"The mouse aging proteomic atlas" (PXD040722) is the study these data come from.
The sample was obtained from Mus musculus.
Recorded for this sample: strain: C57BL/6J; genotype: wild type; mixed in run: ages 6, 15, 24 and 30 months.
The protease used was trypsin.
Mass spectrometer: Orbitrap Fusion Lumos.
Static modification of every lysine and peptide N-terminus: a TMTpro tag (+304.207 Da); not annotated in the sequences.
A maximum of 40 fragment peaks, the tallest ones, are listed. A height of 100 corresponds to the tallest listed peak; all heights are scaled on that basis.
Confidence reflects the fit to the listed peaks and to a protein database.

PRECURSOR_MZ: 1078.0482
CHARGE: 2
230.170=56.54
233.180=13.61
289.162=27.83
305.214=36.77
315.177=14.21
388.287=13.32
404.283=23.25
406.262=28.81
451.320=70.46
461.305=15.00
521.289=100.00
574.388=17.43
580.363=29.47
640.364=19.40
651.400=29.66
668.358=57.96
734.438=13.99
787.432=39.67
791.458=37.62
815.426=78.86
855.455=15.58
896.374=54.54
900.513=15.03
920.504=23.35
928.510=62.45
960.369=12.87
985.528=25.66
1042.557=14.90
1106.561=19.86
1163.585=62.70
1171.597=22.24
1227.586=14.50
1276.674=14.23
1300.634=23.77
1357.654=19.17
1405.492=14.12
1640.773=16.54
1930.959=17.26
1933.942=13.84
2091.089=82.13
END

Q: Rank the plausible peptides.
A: {"TDFFIGGEEGM[Oxidation]AEK": "99%"}

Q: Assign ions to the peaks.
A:
305.21 tag ion
406.26 b1
451.32 y1
521.29 b2
580.36 y2
640.36 a3
651.40 y3
668.36 b3
734.44 y4-CH4SO
787.43 a4
791.46 y5-CH4SO
815.43 b4
855.46 y5
900.51 a5
920.50 y6-CH4SO
928.51 b5
985.53 b6
1042.56 b7
1106.56 y8-CH4SO
1163.59 y9-CH4SO
1171.60 b8
1227.59 y9
1276.67 y10-CH4SO
1300.63 b9
1357.65 b10
1640.77 b13-CH4SO